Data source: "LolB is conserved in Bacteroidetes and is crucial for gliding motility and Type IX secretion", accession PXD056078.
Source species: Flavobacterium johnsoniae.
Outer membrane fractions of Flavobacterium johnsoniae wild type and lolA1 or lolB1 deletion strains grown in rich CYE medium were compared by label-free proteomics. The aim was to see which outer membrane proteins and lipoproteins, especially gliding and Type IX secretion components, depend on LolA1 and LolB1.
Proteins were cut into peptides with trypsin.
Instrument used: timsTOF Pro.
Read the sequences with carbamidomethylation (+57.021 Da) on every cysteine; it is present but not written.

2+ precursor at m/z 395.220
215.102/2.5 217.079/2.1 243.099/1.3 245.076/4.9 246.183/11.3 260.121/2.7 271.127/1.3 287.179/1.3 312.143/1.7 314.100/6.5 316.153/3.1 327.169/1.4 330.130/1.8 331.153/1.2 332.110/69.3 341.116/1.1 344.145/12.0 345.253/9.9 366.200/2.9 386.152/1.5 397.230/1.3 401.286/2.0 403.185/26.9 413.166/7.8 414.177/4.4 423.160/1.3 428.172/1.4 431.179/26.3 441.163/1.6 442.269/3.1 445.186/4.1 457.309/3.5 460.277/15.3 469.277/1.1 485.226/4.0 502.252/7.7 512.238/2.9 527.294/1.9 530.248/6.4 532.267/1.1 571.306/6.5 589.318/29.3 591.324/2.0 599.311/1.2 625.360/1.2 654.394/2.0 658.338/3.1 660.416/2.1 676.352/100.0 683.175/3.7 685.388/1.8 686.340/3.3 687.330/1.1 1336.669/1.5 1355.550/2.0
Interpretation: LSEDVVK
Chance of being right: 0.99
Could also be: none found
Mods: none
Molecular formula: C34H60N8O13
Monoisotopic mass: 788.4280 Da
Explained intensity: 72%
Bonds covered: 5 of 6
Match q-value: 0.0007
Residues the ladder does not order: V6-K7
Peak identities: 246.183: y2; 345.253: y3; 460.277: y4; 589.318: y5; 676.352: y6; 445.186: b4; 442.269: y4-H2O; 571.306: y5-H2O; 658.338: y6-H2O; 215.102: internal DV; 245.076: internal ED; 314.100: internal SED-H2O; 332.110: internal SED; 344.145: internal EDV; 431.179: internal SEDV